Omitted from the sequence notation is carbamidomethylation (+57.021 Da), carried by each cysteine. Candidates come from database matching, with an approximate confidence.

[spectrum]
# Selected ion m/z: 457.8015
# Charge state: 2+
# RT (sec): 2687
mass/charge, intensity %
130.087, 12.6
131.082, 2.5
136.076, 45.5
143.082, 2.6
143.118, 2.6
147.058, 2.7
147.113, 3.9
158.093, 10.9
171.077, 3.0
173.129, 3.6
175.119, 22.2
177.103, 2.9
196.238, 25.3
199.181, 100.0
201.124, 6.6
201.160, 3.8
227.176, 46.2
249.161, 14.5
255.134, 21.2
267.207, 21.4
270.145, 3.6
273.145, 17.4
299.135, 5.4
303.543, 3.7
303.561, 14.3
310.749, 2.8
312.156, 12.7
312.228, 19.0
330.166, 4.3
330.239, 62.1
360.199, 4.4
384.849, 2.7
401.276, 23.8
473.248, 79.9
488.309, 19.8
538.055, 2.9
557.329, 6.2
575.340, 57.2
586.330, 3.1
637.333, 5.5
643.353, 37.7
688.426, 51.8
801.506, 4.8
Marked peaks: y1 +K = 147.113, y4 +LLD = 488.309, y5 +S = 575.340, y6 +I = 688.426, y7 +L = 801.506, b2 +IL = 227.176, y1-NH3 = 130.087, y5-H2O = 557.329, a2 = 199.181
Hits:
- ILISLLDK | uncertain
- LILSLDLK | uncertain
Another sequence also explains some of the peaks.
Measured neutral mass: 913.588 Da

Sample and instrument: Organism: Equus caballus. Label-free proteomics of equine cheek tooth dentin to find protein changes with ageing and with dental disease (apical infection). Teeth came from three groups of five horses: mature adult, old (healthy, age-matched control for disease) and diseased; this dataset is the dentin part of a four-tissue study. Sample details: material: dentin. Digestion was done with trypsin. Analysis was carried out on Q Exactive HF.